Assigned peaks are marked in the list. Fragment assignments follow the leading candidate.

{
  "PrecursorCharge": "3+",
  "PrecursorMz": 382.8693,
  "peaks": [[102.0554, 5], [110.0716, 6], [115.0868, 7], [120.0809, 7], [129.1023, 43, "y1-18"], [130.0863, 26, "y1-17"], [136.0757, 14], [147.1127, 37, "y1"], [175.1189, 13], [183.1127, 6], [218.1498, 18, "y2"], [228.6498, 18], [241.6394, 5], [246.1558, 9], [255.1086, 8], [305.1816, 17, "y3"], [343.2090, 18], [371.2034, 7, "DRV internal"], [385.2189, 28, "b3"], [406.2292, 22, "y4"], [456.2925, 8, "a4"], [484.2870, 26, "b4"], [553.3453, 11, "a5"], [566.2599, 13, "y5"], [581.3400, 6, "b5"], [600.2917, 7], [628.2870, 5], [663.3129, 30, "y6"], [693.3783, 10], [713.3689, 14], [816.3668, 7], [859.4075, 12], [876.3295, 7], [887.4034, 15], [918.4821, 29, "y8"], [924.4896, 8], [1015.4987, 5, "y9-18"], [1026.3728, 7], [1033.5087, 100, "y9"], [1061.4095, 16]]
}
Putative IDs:
- LDRVPC[Carbamidomethyl]TSAK, 0.99
Mods: carbamidomethylation on C6
Elemental formula: C47H83N15O16S
Calculated mass: 1145.5863 Da
Precursor mass error: -0.2 ppm
Backbone bonds with an ion: 9 of 9
Precursor neutral mass: 1145.586 Da
Order not fixed by the main ion series: none

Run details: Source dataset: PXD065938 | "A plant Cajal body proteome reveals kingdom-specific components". The sample was obtained from Nicotiana benthamiana. Sample details: material: leaf; extract: streptavidin-enriched biotinylated proteins; treatment: biotin labelling; method: Q Exactive HF, top7; pooled peak list. Protease: trypsin. Multiply charged fragments may be listed at their singly charged m/z, since the data were charge-deconvoluted.